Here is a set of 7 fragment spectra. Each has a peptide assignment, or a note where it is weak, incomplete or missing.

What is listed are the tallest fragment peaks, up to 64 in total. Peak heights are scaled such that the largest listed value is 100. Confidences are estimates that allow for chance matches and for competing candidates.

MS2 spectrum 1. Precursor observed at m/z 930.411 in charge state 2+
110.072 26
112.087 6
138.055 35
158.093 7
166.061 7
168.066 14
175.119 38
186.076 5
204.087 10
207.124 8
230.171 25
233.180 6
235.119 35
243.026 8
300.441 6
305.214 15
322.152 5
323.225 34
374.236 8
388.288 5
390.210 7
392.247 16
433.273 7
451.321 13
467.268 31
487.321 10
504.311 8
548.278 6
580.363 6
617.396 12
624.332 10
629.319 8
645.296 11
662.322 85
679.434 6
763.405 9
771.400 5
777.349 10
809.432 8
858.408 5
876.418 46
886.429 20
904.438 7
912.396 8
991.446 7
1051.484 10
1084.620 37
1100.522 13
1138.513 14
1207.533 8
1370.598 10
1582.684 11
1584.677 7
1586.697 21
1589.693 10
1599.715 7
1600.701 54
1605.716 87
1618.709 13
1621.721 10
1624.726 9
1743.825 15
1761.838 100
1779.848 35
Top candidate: [TMTpro]-SYS[Phospho]FDVDNGTSAGR (high)
Bonds covered: 9 of 13
Protein's organism: Homo sapiens
Observed mass: 1858.807 Da
Order not fixed by the main ion series: Y2-S3, G9-T10, S11-G13
Peaks accounted for:
imm R-NH3 112.087
y1-NH3 158.093
y1 175.119
whole tag 305.214
y4 390.210
b1 392.247
y6 548.278
b3-H3PO4 624.332
y7-NH3 645.296
y7 662.322
b4-H3PO4 771.400
y8 777.349
y9-H2O 858.408
y9 876.418
b5-H3PO4 886.429
y10 991.446
b7-H3PO4 1100.522
y11 1138.513
y12-H3PO4 1207.533
y13-H3PO4 1370.598

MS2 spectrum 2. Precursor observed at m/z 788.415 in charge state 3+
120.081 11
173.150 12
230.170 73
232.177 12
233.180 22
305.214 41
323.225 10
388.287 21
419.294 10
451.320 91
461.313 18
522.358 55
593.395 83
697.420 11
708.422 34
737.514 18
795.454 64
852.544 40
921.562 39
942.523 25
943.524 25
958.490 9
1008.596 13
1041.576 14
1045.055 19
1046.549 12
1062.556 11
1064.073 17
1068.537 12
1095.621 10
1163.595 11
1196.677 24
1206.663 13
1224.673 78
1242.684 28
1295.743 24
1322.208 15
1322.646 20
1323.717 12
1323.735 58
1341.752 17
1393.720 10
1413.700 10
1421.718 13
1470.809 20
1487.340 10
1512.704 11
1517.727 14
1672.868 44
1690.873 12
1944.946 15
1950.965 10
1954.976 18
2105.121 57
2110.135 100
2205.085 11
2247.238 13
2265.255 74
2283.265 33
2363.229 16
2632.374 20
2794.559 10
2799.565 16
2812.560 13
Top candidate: [TMTpro]-K[TMTpro]DS[Phospho]SSEVFSDAAK[TMTpro] (low) / [TMTpro]-K[TMTpro]DSS[Phospho]SEVFSDAAK[TMTpro] (very low) / [TMTpro]-K[TMTpro]DSSS[Phospho]EVFSDAAK[TMTpro] (very low)
Same sequence; the site is what is uncertain.
Protein's organism: Homo sapiens
Observed mass: 2362.223 Da
Peaks accounted for for the first candidate:
imm F 120.081
whole tag 305.214
y1 451.320
y2 522.358
y3 593.395
y4 708.422
b1 737.514
y5 795.454
b2 852.544
b3-H3PO4 921.562
y6 942.523
y6 isotope 943.524
b4-H3PO4 1008.596
b5-H3PO4 1095.621
b6-H3PO4 1224.673
b6 1322.646
b7-H3PO4 1323.735
a7 1393.720
b7 1421.718
b8-H3PO4 1470.809
b10-H3PO4 1672.868
parent 2363.229

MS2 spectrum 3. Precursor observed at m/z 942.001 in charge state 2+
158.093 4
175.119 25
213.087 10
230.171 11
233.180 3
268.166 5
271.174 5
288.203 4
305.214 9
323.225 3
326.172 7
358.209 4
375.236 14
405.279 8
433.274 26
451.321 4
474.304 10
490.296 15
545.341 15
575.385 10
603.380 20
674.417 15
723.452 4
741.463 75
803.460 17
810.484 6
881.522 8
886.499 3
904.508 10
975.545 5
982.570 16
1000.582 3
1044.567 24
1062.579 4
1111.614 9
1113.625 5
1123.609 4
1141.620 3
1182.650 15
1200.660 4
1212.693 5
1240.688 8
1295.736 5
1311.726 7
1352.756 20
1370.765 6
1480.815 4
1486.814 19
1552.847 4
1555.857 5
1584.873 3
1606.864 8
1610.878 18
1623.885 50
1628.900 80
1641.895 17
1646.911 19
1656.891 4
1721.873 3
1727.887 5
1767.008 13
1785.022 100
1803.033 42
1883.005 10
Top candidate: [TMTpro]-QGLAETAS[Phospho]PVAVSLR (high)
Bonds covered: 13 of 14
Protein's organism: Homo sapiens
Observed mass: 1881.987 Da
Order not fixed by the main ion series: P9-V10
Peaks accounted for:
y1-NH3 158.093
y1 175.119
PVA internal 268.166
y2-NH3 271.174
y2 288.203
whole tag 305.214
y3-NH3 358.209
y3 375.236
a1 405.279
b1 433.274
y4 474.304
b2 490.296
y5 545.341
a3 575.385
b3 603.380
b4 674.417
y7-H2O 723.452
y7 741.463
b5 803.460
y8-H3PO4 810.484
y9-H3PO4 881.522
b6-H2O 886.499
b6 904.508
b7 975.545
y10-H3PO4 982.570
b8-H3PO4 1044.567
y11-H3PO4 1111.614
b9-H3PO4 1141.620
y12-H3PO4 1182.650
b10-H3PO4 1240.688
y13-H3PO4 1295.736
b11-H3PO4 1311.726
y14-H3PO4 1352.756
parent 1883.005

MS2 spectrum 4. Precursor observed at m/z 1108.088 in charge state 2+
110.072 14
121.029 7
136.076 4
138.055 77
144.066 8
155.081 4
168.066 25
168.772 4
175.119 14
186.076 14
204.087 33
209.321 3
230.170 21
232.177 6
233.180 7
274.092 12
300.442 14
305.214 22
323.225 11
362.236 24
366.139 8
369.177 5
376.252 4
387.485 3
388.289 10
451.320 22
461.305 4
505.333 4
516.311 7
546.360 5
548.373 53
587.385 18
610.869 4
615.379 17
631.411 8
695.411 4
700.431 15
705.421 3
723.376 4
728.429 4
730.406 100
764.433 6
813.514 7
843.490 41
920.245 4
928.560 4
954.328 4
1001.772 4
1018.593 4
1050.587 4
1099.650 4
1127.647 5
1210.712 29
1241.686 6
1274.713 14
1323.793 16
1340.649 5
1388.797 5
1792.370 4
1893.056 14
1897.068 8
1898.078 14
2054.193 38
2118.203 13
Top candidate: [TMTpro]-GPGVDLPSVNLS[Phospho]M[Oxidation]PK[TMTpro] (medium) / [TMTpro]-GPGVDLPS[Phospho]VNLSM[Oxidation]PK[TMTpro] (very low)
Same sequence; the site is what is uncertain.
Protein's organism: Homo sapiens
Observed mass: 2214.161 Da
Peaks accounted for for the first candidate:
whole tag 305.214
b1 362.236
PGVD internal 369.177
y1 451.320
b3 516.311
y2 548.373
a4 587.385
b4 615.379
y3-CH4SO 631.411
y3 695.411
b5 730.406
y4-H3PO4 764.433
b6 843.490
y9-H3PO4 1274.713

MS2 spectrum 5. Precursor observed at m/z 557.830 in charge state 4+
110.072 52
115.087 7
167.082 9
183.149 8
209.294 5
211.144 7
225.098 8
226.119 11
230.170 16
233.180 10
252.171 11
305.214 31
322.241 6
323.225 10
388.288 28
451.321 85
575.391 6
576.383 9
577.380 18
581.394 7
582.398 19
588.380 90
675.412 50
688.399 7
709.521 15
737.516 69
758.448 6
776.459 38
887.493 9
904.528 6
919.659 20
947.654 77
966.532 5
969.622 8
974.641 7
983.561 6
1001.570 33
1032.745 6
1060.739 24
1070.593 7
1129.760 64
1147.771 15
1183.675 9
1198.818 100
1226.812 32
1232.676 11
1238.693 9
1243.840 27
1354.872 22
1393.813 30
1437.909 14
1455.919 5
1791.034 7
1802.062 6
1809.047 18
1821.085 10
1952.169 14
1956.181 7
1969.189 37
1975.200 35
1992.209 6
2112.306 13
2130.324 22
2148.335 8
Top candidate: [TMTpro]-K[TMTpro]PLIS[Phospho]PQTSHK[TMTpro] (high)
Bonds covered: 8 of 10
Protein's organism: Homo sapiens
Observed mass: 2227.291 Da
Order not fixed by the main ion series: P2-L3, P6-Q7
Peaks accounted for:
imm H 110.072
PL-CO internal 183.149
PL internal 211.144
SH internal 225.098
PQ internal 226.119
whole tag 305.214
y1 451.321
y2 588.380
y3 675.412
a1 709.521
b1 737.516
y4-H2O 758.448
y4 776.459
y5-NH3 887.493
a3 919.659
b3 947.654
y6-H2O 983.561
y6 1001.570
a4 1032.745
b4 1060.739
y7-H3PO4 1070.593
b5-H3PO4 1129.760
y8-H3PO4 1183.675
b6-H3PO4 1226.812
b7-H3PO4 1354.872
y10-H3PO4 1393.813
b8-H3PO4 1455.919

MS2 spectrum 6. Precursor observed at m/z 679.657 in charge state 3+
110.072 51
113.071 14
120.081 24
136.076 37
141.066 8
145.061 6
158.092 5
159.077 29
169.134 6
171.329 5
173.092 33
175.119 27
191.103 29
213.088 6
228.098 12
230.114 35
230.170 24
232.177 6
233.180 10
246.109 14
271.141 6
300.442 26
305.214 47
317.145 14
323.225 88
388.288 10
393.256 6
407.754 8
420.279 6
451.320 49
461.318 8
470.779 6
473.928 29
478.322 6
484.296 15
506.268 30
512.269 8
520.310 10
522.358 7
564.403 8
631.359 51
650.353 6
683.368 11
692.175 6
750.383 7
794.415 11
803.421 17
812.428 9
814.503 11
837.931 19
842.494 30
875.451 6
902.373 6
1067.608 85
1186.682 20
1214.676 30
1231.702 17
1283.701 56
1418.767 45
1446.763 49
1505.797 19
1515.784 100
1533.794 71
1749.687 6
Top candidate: [TMTpro]-RPHFPQFSYSAS[Phospho]GTA (very low) / [TMTpro]-RPHFPQFSYSASGT[Phospho]A (very low) / [TMTpro]-RPHFPQFS[Phospho]YSASGTA (very low) / [TMTpro]-RPHFPQFSYS[Phospho]ASGTA (very low)
Same sequence; the site is what is uncertain.
Protein's organism: Homo sapiens
Observed mass: 2035.949 Da
Peaks accounted for for the first candidate:
imm H 110.072
imm F 120.081
imm Y 136.076
y2-H2O 173.092
y2 191.103
y3-H2O 230.114
whole tag 305.214
y4-H3PO4 317.145
b1 461.318
a4 814.503
b4 842.494
b6 1067.608
a7 1186.682
b7 1214.676
b8-H2O 1283.701
b9-H2O 1446.763
b10-H2O 1533.794

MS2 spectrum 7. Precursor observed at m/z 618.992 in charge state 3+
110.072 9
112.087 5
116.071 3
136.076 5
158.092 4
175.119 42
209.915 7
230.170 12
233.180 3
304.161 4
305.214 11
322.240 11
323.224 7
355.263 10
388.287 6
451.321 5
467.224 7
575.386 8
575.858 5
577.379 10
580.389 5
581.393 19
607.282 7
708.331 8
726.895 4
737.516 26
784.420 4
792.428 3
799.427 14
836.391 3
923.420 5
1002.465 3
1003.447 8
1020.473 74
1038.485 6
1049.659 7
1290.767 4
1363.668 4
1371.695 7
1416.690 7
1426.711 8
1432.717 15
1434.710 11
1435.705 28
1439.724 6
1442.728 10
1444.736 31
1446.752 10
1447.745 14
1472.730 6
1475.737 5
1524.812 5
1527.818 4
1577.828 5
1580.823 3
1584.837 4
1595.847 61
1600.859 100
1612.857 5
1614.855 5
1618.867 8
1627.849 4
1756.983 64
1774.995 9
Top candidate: [TMTpro]-K[TMTpro]PSQTAS[Phospho]YER (high)
Bonds covered: 6 of 9
Protein's organism: Homo sapiens
Observed mass: 1853.954 Da
Order not fixed by the main ion series: P2-Q4, A6-S7
Peaks accounted for:
imm R-NH3 112.087
imm Y 136.076
y1-NH3 158.092
y1 175.119
y2 304.161
whole tag 305.214
y3 467.224
b5++ 575.858
y5-H3PO4 607.282
y6-H3PO4 708.331
b1 737.516
y7-H3PO4 836.391
y8-H3PO4 923.420
y9-H3PO4 1020.473
b4 1049.659
b7-H3PO4 1290.767

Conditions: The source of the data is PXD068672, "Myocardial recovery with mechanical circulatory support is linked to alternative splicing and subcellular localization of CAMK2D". Material from Homo sapiens was analysed. The digest was prepared with trypsin. Instrument: Q Exactive HF-X. Note that fragments of known charge are reported as if singly charged.